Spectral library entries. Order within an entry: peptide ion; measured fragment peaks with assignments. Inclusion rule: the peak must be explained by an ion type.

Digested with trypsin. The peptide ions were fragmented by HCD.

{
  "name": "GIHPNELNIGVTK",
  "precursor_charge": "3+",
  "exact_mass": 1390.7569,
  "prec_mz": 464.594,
  "MZ": [147.113,230.150,248.161,258.145,285.156,290.162,308.173,341.148,404.251,478.206,517.339,519.267,614.344,620.318,631.379,648.310,761.394,875.441],
  "rel_int": [100.0,13.9,71.4,22.3,12.6,13.5,56.3,12.2,79.0,13.0,36.0,22.4,26.6,26.7,55.8,95.2,16.1,24.5],
  "ann": ["y1","y2-H2O","y2","internal GVT","internal NIG","b3-H2O","b3","internal PNE","y4","internal HPNE","y5","b5","y6-NH3","a6","y6","b6","b7","b8"]
}
Estimated probability: 99%

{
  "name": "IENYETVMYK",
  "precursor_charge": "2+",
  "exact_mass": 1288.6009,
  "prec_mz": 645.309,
  "MZ": [136.076,147.113,215.139,243.134,310.178,357.177,441.217,540.286,641.336,770.377,933.436,1047.483,1176.525],
  "rel_int": [49.4,23.9,100.0,59.7,27.7,17.7,35.9,13.0,32.6,32.2,26.0,55.6,36.2],
  "ann": ["immonium Y","y1","a2","b2","y2","b3","y3","y4","y5","y6","y7","y8","y9"]
}
Estimated probability: 99%

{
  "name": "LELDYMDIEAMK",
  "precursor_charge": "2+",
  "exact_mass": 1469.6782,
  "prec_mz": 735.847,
  "MZ": [215.139,243.134,278.154,314.171,349.191,392.184,429.202,478.231,525.162,591.313,706.344,837.387,1000.450,1115.478,1228.559],
  "rel_int": [99.2,100.0,9.3,9.0,16.6,9.3,9.9,18.2,12.2,16.3,21.9,25.7,20.8,31.3,30.2],
  "ann": ["a2","b2","y2","internal IEA","y3","internal LDY","internal DIEA","y4","internal DYMD","y5","y6","y7","y8","y9","y10"]
}
Estimated probability: 99%

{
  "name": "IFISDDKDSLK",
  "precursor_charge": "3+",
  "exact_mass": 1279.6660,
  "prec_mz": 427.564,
  "MZ": [147.113,173.129,201.124,203.067,233.165,260.198,261.161,347.230,353.193,359.159,445.216,454.222,462.260,510.767,559.272,584.306,590.351,705.379,820.404,889.426,907.437,1020.540],
  "rel_int": [32.2,11.9,10.5,4.8,100.0,5.9,17.1,7.2,10.0,5.5,4.7,27.2,11.8,15.1,2.9,5.4,10.1,10.9,16.8,6.5,86.0,4.8],
  "ann": ["y1","internal IS-CO","internal IS","internal SD","a2","y2","b2","y3","y6 2+","internal DDK","y8-H2O 2+","y8 2+","y4","y9 2+","b10-NH3 2+","y10 2+","y5","y6","y7","y8-H2O","y8","y9"]
}
Estimated probability: 99%